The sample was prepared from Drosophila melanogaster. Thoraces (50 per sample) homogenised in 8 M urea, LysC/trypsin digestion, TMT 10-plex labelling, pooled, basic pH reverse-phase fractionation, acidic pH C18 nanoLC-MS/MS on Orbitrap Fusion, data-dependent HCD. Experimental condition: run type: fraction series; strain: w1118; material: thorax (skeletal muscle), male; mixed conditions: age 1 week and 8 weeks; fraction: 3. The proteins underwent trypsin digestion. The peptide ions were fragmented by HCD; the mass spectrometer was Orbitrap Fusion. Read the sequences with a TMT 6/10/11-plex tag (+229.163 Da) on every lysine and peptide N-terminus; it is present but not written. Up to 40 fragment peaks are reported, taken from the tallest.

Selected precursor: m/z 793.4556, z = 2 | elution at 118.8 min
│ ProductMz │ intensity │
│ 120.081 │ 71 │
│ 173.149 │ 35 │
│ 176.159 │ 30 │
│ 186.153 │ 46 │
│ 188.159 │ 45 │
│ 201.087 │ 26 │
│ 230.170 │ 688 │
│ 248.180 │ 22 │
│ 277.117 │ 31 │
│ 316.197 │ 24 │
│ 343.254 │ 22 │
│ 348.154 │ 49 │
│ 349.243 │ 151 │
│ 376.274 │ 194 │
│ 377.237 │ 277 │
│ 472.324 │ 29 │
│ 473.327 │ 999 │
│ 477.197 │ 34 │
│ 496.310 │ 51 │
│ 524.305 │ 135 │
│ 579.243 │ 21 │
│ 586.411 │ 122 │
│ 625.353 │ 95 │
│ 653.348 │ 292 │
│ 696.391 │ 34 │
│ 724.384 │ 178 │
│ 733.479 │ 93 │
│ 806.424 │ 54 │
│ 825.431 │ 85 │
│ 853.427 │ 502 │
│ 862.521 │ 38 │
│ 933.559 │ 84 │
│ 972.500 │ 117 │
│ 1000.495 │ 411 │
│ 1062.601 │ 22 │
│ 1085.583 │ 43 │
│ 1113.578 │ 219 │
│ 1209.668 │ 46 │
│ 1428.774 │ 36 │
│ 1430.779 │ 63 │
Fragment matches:
473.327  y2
230.170  tag ion
853.427  b5
1000.495  b6
653.348  b3
377.237  b1
1113.578  b7
376.274  y1
724.384  b4
349.243  a1
524.305  b2
586.411  y3
972.500  a6
625.353  a3
733.479  y4
825.431  a5
933.559  y6
120.081  Imm-F
496.310  a2
348.154  int FEA
1209.668  y8
1085.583  a7
862.521  y5
696.391  a4
477.197  int FEAE
277.117  int FE
201.087  int EA
1062.601  y7
Top candidate: FFEAEFLPK, probability 99%
Calculated mass: 1584.8958 Da
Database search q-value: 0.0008
Taxon: Drosophila melanogaster
Measured neutral mass: 1584.897 Da
Order taken from the database: none